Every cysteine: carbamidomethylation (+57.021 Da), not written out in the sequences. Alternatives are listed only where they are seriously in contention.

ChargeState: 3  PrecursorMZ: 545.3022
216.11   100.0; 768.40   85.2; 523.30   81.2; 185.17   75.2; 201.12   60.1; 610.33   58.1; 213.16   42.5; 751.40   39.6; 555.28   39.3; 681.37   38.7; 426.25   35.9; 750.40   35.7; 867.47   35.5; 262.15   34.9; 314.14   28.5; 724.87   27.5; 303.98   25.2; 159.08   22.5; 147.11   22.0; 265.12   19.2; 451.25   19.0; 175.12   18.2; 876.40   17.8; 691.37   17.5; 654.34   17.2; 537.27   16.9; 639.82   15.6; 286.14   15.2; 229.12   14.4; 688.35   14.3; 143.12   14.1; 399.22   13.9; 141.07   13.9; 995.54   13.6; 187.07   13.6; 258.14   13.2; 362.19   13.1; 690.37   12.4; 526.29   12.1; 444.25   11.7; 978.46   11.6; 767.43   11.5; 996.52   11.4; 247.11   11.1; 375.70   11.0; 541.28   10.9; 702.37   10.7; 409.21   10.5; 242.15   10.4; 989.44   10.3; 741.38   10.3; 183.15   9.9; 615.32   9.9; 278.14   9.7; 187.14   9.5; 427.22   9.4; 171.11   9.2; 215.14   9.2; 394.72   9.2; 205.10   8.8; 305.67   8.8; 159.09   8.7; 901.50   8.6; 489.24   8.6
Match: VLPDTLQVSASPPGPR
Probability correct: 0.99
Alternatives: none close
Calculated mass: 1632.8835 Da
Error: +0.8 ppm
Explained intensity: 54%
Cleavages seen: 10 of 15
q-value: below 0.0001
Precursor neutral mass: 1632.885 Da
Identified fragments: 175.12 -> y(1) | 426.25 -> y(4) | 523.30 -> y(5) | 262.15 -> y(5)++ | 610.33 -> y(6) | 305.67 -> y(6)++ | 681.37 -> y(7) | 768.40 -> y(8) | 867.47 -> y(9) | 995.54 -> y(10) | 213.16 -> b(2) | 526.29 -> b(5) | 767.43 -> b(7) | 375.70 -> y(8)-H2O++ | 654.34 -> y(13)-NH3++ | 702.37 -> y(14)-H2O++ | 750.40 -> b(7)-NH3 | 185.17 -> a(2) | 141.07 -> internal SA-H2O | 159.08 -> internal SA | 187.14 -> internal TL-CO | 215.14 -> internal TL | 242.15 -> internal LQ | 258.14 -> internal VSA | 314.14 -> internal PDT | 555.28 -> internal PDTLQ

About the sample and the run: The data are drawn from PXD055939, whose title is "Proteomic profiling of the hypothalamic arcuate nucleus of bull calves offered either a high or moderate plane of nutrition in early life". The sample material stems from Bos taurus. Sample conditions: material: hypothalamic arcuate nucleus. Digestion was done with trypsin. The instrument in this experiment was Q Exactive HF; ions were fragmented by HCD.